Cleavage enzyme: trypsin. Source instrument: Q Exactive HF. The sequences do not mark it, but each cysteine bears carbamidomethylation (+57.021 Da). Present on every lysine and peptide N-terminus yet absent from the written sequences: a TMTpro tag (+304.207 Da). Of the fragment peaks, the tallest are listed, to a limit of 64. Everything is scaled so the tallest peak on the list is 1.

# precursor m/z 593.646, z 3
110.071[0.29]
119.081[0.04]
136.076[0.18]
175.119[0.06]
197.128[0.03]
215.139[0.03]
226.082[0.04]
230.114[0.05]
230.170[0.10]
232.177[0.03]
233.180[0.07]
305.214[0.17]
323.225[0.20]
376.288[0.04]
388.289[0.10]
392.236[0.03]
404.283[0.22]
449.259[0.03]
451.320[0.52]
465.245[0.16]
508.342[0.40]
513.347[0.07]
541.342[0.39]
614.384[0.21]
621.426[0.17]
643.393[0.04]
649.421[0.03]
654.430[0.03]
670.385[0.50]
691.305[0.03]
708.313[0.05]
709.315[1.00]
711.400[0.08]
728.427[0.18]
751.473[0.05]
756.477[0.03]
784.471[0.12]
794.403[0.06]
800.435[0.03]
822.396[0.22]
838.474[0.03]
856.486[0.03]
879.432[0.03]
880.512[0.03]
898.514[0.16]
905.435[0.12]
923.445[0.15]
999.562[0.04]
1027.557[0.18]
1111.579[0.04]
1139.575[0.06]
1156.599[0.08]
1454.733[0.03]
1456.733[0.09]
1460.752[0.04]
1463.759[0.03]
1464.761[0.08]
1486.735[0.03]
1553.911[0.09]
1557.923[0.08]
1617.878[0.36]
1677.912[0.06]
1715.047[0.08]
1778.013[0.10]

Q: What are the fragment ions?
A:
- y1 +K, 451.320
- y2 +Y, 614.384
- y3 +N, 728.427
- y4 +Q, 856.486
- b1 +C, 465.245
- b3 +ED, 709.315
- b4 +I, 822.396
- b5 +T, 923.445
- y3-NH3, 711.400
- y4-H2O, 838.474
- b3-H2O, 691.305
- b5-H2O, 905.435
- a4, 794.403
- imm(Y), 136.076
- cleaved tag, 305.214

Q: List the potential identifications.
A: CEDITQNYK
Probability: 99%